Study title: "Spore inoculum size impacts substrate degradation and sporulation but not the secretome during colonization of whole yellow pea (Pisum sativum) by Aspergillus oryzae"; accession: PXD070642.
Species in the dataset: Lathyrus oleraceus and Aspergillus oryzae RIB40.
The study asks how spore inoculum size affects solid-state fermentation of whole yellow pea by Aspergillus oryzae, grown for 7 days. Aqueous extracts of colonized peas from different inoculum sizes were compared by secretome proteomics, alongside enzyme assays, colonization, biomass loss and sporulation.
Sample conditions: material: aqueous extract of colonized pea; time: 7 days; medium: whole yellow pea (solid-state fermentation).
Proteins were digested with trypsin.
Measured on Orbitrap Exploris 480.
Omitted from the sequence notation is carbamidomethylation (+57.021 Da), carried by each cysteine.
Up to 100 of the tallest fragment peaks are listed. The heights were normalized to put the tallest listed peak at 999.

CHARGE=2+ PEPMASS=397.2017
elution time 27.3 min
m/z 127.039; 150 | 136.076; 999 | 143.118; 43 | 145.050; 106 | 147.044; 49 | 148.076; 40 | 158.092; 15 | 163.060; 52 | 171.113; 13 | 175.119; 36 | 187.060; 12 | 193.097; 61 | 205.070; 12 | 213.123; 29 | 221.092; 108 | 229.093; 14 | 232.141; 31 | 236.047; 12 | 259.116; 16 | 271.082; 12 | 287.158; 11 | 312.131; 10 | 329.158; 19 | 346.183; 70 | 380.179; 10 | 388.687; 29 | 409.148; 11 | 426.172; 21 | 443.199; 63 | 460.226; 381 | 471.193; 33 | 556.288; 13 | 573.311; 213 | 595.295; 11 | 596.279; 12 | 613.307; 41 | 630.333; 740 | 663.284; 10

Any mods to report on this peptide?
No, none to report.

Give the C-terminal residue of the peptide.
Arginine, symbol R.

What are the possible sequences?
YGINNGR - 99%

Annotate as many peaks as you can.
m/z 136.08: immonium Y
m/z 143.12: int. GI-CO
m/z 158.09: y1-NH3
m/z 171.11: int. GI
m/z 175.12: y1
m/z 193.10: a2
m/z 221.09: b2
m/z 229.09: int. NN
m/z 232.14: y2
m/z 287.16: y5++
m/z 329.16: y3-NH3
m/z 346.18: y3
m/z 388.69: prec-NH3++
m/z 443.20: y4-NH3
m/z 460.23: y4
m/z 556.29: y5-NH3
m/z 573.31: y5
m/z 613.31: y6-NH3
m/z 630.33: y6

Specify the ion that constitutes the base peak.
The ion at m/z 136.076 is immonium Y, corresponding to the immonium ion of tyrosine.

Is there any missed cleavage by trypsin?
None present.

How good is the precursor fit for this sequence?
Theoretical m/z 397.2012; mass error +1.3 ppm.

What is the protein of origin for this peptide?
glucan 1,4-alpha-glucosidase (AO090003000321, Q2ULP9, Aspergillus oryzae), residues 316 to 322.